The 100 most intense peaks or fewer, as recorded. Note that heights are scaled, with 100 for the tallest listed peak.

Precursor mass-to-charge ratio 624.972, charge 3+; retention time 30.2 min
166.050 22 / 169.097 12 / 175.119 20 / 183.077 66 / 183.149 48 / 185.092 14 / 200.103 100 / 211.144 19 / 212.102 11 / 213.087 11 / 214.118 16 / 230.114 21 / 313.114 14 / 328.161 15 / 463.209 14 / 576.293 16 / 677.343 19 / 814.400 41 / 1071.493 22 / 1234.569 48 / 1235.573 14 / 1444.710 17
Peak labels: 175.12 [y1], 183.08 [b2-NH3], 183.15 [internal PL-CO], 200.10 [b2], 211.14 [internal PL], 212.10 [internal QT-H2O], 230.11 [internal QT], 328.16 [b3], 463.21 [y4], 576.29 [y5], 677.34 [y6], 814.40 [y7], 1071.49 [y9], 1234.57 [y10], 1235.57 [y10 isotope], 1444.71 [y12]
ID: AQQTPLYEQHTLC[Carbamidomethyl]GAR [very high]
Chemical formula: C79H125N25O26S | Calculated mass: 1871.8948 Da | Matched intensity: 85% | Backbone bonds with an ion: 10 of 15 | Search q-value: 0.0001 | Protein match: Aminomethyltransferase (gcvT, Q8XD32) | Location: 2-17 | Protein's organism: Escherichia coli | Order taken from the database: A1-Q2, P5-L6, E8-Q9, C13-A15

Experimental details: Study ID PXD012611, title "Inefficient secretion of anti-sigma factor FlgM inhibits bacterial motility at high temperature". Sample organism: Escherichia coli. Recorded for this sample: run type: fraction series; material: cells; pool: peptides of all growth temperatures (37°C and 42°C); extract: high pH reversed-phase peptide fraction. Proteolysis was carried out with trypsin. Instrument = Q Exactive.